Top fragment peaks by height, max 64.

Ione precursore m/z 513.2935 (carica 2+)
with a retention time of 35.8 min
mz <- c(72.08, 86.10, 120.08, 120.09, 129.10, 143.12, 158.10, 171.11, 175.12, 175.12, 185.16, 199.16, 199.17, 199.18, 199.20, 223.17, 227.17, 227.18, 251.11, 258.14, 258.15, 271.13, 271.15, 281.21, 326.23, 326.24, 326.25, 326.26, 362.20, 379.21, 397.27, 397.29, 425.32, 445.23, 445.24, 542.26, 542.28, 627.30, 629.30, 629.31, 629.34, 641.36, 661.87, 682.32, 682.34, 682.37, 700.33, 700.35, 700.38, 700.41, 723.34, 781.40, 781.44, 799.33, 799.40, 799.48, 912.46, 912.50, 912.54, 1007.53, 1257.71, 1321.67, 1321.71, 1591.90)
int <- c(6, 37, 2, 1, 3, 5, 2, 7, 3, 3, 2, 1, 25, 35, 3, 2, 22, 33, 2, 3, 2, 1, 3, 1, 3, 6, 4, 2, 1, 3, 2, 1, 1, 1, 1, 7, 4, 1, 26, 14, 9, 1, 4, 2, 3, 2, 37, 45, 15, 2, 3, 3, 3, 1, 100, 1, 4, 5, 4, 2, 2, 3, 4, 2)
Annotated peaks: 175.12 = y1+, 379.21 = y3+, 542.28 = y4+, 629.30 = y5+, 700.35 = y6+, 799.40 = y7+, 912.50 = y8+, 227.18 = b2+, 326.24 = b3+, 397.29 = b4+, 682.34 = y6-H2O+, 781.40 = y7-H2O+, 199.18 = a2+, 258.15 = internal VAS, 72.08 = immonium V, 86.10 = immonium L/I
ID: LLVASYFGR
Conf.: high, 99%
Modified residues: none
Chemical formula: C49H76N12O12
Calculated monoisotopic mass: 1024.5706 Da
Matched intensity: 58%
Protein match: 5-methyltetrahydropteroyltriglutamate--homocysteine methyltransferase (metE, A0ABN8VG45)
Protein's organism: Streptomyces globisporus
Measured neutral mass: 1024.572 Da
Stretches of unproven order: F7-G8

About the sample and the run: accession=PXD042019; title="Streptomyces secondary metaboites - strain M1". The origin of the sample is Streptomyces globisporus. Sample details: strain: M1 (rhizosphere isolate); material: mycelium (intracellular proteins); time: 3 days; extract: tryptic/Lys-C peptides of TCA-precipitated protein. Peptides were produced with trypsin as the protease. MS instrument: TripleTOF 5600.